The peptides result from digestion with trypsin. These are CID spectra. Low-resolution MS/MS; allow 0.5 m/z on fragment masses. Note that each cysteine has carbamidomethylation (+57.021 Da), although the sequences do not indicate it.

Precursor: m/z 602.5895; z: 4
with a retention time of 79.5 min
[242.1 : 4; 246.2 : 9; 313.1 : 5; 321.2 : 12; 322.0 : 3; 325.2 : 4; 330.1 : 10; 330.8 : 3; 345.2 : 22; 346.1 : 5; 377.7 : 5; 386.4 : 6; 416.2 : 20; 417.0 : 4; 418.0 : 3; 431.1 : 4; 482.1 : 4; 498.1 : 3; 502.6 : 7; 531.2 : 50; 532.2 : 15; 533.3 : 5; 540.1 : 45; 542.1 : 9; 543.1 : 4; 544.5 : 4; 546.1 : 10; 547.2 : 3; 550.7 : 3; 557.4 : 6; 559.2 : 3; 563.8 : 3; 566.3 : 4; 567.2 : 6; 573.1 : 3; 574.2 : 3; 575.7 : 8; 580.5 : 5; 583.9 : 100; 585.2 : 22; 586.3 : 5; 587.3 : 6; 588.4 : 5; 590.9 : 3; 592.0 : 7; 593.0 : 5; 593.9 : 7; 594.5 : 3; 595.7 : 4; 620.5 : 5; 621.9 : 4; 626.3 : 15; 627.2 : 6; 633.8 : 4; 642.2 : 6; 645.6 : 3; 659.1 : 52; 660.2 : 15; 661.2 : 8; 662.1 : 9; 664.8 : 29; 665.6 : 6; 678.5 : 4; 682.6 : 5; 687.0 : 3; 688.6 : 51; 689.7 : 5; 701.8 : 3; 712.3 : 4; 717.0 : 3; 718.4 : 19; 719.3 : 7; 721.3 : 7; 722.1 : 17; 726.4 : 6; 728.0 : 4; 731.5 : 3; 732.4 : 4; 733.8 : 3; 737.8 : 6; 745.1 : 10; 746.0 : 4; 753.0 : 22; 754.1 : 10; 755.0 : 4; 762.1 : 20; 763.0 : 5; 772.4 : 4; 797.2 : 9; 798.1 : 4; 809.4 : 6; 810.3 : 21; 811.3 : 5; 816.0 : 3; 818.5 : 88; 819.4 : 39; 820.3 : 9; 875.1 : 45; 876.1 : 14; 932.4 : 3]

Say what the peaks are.
246.2 y2 | 345.2 y3 | 416.2 y4 | 531.2 y5 | 659.1 y6 | 330.1 y6 2+ | 772.4 y7 | 242.1 b2 | 662.1 b11 2+ | 718.4 b12 2+ | 762.1 b13 2+ | 818.5 b14 2+ | 546.1 b14 3+ | 875.1 b15 2+ | 583.9 b15 3+ | 664.8 b17 3+ | 688.6 b18 3+ | 745.1 b20 3+ | 753.0 b13-H2O 2+ | 417.0 y4 M+1 | 532.2 y5 M+1 | 660.2 y6 M+1

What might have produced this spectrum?
1. KLLEPFTHDQLLSLLQDAVAR (prob. 99%)

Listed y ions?
y2, y3, y4, y5, y6 and y7.

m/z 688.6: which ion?
The ion at m/z 688.6 is b18 3+, corresponding to the first 18 residues (KLLEPFTHDQLLSLLQDA), charge 3+.